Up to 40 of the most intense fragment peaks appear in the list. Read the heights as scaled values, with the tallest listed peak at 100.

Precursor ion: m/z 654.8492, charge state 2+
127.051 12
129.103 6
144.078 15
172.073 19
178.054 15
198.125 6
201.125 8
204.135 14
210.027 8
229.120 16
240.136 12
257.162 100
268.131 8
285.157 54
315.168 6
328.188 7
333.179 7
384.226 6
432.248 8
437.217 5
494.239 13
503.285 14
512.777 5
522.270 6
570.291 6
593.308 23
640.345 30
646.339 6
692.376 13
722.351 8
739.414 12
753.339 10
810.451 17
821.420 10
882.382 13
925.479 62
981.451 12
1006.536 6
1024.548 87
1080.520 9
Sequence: [Carbamidomethyl]-NLVDAVHAVEGK, probability 0.80
Measured neutral mass: 1307.684 Da
Labelled peaks:
257.16  a2
1024.55  y10
925.48  y9
285.16  b2
640.35  y6
172.07  b1
810.45  y8
229.12  int. VE
144.08  a1
204.14  y2
503.29  y5
739.41  y7
268.13  b2-NH3
201.13  int. VE-CO
432.25  y4
328.19  int. LVD
333.18  y3
646.34  precursor-NH3++
315.17  y3-H2O
1006.54  y10-H2O
384.23  b3
129.10  y1-H2O
570.29  b5
437.22  int. HAVE
512.78  y10++

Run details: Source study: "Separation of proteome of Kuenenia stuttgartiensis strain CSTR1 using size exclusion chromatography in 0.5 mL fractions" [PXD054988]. This one is from Candidatus Kuenenia stuttgartensis. Sample details: run type: fraction series; strain: CSTR1; material: cell extract; extract: size exclusion fraction F17 (0.5 mL); fraction: F17. Proteins were digested with trypsin. Setup: Orbitrap Fusion, HCD.